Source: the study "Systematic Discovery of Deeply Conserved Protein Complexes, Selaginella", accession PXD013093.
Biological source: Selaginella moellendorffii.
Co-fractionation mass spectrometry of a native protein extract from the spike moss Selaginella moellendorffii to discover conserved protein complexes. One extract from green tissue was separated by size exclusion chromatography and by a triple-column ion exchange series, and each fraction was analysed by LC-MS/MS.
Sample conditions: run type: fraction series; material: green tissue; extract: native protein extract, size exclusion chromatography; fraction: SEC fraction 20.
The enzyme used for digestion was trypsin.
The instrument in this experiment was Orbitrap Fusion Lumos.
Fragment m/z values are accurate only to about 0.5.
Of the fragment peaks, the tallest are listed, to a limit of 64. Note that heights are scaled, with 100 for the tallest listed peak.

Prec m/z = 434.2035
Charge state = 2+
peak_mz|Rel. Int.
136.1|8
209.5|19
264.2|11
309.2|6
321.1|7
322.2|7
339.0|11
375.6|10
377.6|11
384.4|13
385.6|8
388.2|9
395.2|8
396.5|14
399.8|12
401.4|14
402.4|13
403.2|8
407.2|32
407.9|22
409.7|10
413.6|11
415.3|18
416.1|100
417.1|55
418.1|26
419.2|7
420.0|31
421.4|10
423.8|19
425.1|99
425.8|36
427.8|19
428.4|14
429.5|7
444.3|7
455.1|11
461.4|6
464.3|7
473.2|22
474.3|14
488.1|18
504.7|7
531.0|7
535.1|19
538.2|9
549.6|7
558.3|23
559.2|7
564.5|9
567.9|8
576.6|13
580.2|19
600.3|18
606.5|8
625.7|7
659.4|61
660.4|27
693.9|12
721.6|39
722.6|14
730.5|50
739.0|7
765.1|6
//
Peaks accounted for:
parent-H2O^2+ 425.1
y5 659.4
y6 730.5
b6 721.6
y5 isotope 660.4
b5 558.3
b6 isotope 722.6
b4 395.2
imm(Y) 136.1
b5 isotope 559.2
Possible identities:
1. HAGEYYK, probability 95%
Precursor error: +0.2 ppm | Intensity explained: 29% | Backbone bonds with an ion: 5 of 6 | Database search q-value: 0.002 | From protein: Uncharacterized protein (SELMODRAFT_125189, D8SQC4) | Location: 22-28 | Observed mass: 866.392 Da